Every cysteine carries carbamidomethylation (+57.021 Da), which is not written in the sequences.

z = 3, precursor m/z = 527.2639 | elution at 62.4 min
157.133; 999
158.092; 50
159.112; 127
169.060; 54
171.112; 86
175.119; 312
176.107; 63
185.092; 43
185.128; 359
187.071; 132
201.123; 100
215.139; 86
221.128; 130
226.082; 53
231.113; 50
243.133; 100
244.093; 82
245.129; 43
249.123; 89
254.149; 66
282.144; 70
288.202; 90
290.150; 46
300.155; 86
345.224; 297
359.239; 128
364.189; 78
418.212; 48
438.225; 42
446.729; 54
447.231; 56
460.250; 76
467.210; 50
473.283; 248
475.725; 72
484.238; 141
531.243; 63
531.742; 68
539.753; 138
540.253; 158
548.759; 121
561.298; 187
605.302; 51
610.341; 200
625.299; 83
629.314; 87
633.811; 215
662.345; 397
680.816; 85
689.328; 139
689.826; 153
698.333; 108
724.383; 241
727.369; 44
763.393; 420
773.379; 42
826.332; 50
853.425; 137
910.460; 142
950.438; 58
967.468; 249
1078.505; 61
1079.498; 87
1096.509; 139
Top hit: ALEGLENENHNALR (prob. 99%)
Calculated mass: 1578.7750 Da
Intensity explained: 64%
Backbone bonds with an ion: 12 of 13
From protein: site-specific DNA-methyltransferase (adenine-specific) (hsdM, Q5LPW6)
Organism: Ruegeria pomeroyi
Residues whose order the peaks leave open: A1-L2
Fragment assignments: a2 = 157.133 | b2 = 185.128 | y1 = 175.119 | y8 = 967.468 | y4 = 473.283 | y6 = 724.383 | y11^2 = 633.811 | y5 = 610.341 | y9-18^2+i = 540.253 | y12-17^2 = 689.826 | y8^2 = 484.238 | y12-18^2 = 689.328 | y9 = 1096.509 | y9-18^2 = 539.753 | y7 = 853.425 | internal-EG = 187.071 | y3 = 359.239 | y9^2 = 548.759 | y12^2 = 698.333 | internal-LE = 243.133 | y2 = 288.202 | internal-GL = 171.112 | internal-LE-28 = 215.139 | internal-LEG = 300.155 | y11-17^2 = 625.299 | internal-EN = 244.093 | y8-17^2 = 475.725 | internal-LEG-18 = 282.144 | y9-18 = 1078.505 | y8-17 = 950.438 | internal-EG-18 = 169.060 | internal-EN-18 = 226.082 | y10^2 = 605.302 | y1-17 = 158.092 | y7-18^2 = 418.212
Apparently also in the isolation window: AAFTTTDGLR, charge 2, m/z 526.77; its peaks: b3 = 290.150 | y3 = 345.224 | y4 = 460.250 | y5 = 561.298 | y6 = 662.345 | y7 = 763.393 | y8 = 910.460

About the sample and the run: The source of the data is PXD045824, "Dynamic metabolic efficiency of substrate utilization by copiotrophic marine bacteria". Organisms in this study: Alteromonas macleodii and Ruegeria pomeroyi DSS-3. Conditions of this sample: strain: DSS-3; material: cells; medium: acetate. Proteolysis: trypsin. Data acquired on Orbitrap Fusion.